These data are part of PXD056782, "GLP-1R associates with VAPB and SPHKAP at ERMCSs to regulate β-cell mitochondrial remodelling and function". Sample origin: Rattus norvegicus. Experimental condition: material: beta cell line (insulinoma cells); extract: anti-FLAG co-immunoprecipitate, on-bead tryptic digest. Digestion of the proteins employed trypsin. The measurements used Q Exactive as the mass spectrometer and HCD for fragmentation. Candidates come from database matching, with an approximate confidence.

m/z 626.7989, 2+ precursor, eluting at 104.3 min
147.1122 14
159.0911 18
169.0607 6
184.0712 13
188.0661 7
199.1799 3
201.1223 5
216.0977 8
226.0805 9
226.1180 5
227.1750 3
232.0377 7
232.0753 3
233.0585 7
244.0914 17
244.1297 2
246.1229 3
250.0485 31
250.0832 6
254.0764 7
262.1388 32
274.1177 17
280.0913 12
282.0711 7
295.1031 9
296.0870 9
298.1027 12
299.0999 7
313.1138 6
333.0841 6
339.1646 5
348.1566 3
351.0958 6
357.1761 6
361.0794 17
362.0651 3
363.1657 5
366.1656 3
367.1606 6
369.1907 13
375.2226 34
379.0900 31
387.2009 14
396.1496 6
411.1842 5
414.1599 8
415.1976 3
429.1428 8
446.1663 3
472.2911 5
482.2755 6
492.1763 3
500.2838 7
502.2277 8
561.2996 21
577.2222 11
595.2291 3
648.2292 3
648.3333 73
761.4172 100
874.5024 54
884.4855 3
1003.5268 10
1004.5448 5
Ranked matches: {"C[Dioxidation]NEIISWLDK": "fairly high"}
Calculated monoisotopic mass: 1251.5805 Da
Bond coverage: 8 of 9
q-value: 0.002
Fragment assignments: y1 at 147.1122 | imm. W at 159.0911 | II-CO internal at 199.1799 | IS internal at 201.1223 | NE-CO internal at 216.0977 | NE-H2O internal at 226.0805 | II internal at 227.1750 | b2-H2O at 232.0377 | NE internal at 244.0914 | y2-H2O at 244.1297 | SW-CO internal at 246.1229 | b2 at 250.0485 | y2 at 262.1388 | SW internal at 274.1177 | NEI-H2O internal at 339.1646 | a3 at 351.0958 | NEI internal at 357.1761 | b3-H2O at 361.0794 | b3-NH3 at 362.0651 | ISW-H2O internal at 369.1907 | y3 at 375.2226 | b3 at 379.0900 | ISW internal at 387.2009 | WLD internal at 415.1976 | b4 at 492.1763 | IISW internal at 500.2838 | SWLD internal at 502.2277 | y4 at 561.2996 | y5 at 648.3333 | y6 at 761.4172 | y7 at 874.5024